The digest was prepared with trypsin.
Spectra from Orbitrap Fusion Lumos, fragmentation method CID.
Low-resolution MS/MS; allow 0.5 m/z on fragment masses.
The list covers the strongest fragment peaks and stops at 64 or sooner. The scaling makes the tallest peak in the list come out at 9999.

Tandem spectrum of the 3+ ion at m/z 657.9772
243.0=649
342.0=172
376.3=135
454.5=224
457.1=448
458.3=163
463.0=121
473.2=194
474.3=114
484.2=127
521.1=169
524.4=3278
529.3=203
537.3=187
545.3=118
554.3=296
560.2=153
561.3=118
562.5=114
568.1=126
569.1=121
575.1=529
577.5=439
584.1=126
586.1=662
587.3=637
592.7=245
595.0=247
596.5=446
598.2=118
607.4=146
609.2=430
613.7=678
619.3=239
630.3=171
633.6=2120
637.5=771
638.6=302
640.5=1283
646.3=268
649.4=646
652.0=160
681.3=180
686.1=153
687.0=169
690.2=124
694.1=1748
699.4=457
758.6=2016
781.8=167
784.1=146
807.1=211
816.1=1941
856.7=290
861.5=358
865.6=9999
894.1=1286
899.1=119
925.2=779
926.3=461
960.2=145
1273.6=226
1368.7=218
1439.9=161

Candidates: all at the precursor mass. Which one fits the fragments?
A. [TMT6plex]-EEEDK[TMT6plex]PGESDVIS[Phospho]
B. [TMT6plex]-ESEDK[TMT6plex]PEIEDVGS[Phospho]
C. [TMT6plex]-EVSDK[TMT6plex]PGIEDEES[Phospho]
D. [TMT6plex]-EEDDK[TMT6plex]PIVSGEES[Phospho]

B, namely [TMT6plex]-ESEDK[TMT6plex]PEIEDVGS[Phospho]. Matched b and y ion counts: 4 for A, 17 for B, 5 for C and 4 for D.

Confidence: 0.99
Assignments: 243.0 [y2+], 457.1 [y4+], 458.3 [y4+ isotope], 524.4 [b5++], 575.1 [b3+], 586.1 [y5+], 592.7 [y9-H3PO4++], 633.6 [y9-NH3++], 637.5 [b7++], 694.1 [b8++], 758.6 [b9++ or y12-H3PO4++], 816.1 [b10++], 865.6 [b11++], 894.1 [b12++], 925.2 [y8+], 926.3 [y8+ isotope], 1273.6 [b7+], 1368.7 [b8-H2O+]